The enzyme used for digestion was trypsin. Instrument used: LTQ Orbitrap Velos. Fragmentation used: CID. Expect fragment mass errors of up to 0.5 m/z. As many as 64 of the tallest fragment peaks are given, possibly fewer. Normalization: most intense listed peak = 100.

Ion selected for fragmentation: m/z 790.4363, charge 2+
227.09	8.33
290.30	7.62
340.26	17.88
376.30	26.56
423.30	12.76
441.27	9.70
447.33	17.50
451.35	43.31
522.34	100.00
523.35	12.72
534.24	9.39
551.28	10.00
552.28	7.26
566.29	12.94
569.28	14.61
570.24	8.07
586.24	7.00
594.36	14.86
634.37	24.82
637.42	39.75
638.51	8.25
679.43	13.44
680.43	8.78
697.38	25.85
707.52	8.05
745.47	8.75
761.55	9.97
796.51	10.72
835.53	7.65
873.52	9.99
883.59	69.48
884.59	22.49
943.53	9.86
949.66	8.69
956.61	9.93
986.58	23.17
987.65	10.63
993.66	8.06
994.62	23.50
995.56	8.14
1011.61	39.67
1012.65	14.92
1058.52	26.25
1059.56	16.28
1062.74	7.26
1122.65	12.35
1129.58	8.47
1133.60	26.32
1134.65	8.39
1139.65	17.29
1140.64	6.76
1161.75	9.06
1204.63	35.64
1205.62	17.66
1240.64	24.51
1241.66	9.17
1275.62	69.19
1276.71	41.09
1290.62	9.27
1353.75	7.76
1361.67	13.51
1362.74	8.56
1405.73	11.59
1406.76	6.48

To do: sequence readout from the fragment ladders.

In neutral form, the 2+ precursor at m/z 790.4363 has a mass of 1578.858 Da.

Starting from water plus a proton (19.018), the y series reads from the C-terminus:
y2 290.30: +271.28 = maybe D + R; order not shown
y(n) 745.47: +455.17 = an unassigned stretch
y(n) 873.52: +128.05 = Q
y(n) 986.58: +113.06 = L/I
y(n) 1133.60: +147.02 = F
y(n) 1204.63: +71.03 = A
The gap from the last y ion to the whole peptide (MH+) is 375.24, which corresponds to A with the terminal +304.21

b ladder (N-terminus first), start = proton (1.007):
b1 376.30: +375.29 = A with the terminal +304.21
b2 447.33: +71.03 = A
b3 594.36: +147.03 = F
b4 707.52: +113.16 = L/I
b5 835.53: +128.01 = Q
b6 949.66: +114.13 = N
b7 1062.74: +113.08 = L/I
b8 1161.75: +99.01 = V
b9 1290.62: +128.87 = E
b10 1405.73: +115.11 = D
From the end of the b ladder to the whole peptide (MH+, less water): 156.12 = R

So the match is [iTRAQ8plex]-AAFLQNLVEDR, and its mass works out to 1578.867 Da. The steps do not tell L from I, so the letters chosen there are not shown by the ladders.

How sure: confident, 99%
Ion assignments:
  290.30 y2
  376.30 b1
  447.33 b2
  566.29 a3
  594.36 b3
  679.43 a4
  707.52 b4
  745.47 y6
  835.53 b5
  873.52 y7
  949.66 b6
  986.58 y8
  987.65 y8 M+1
  1062.74 b7
  1133.60 y9
  1134.65 y9 M+1
  1161.75 b8
  1204.63 y10
  1205.62 y10 M+1
  1290.62 b9
  1405.73 b10
  1406.76 b10 M+1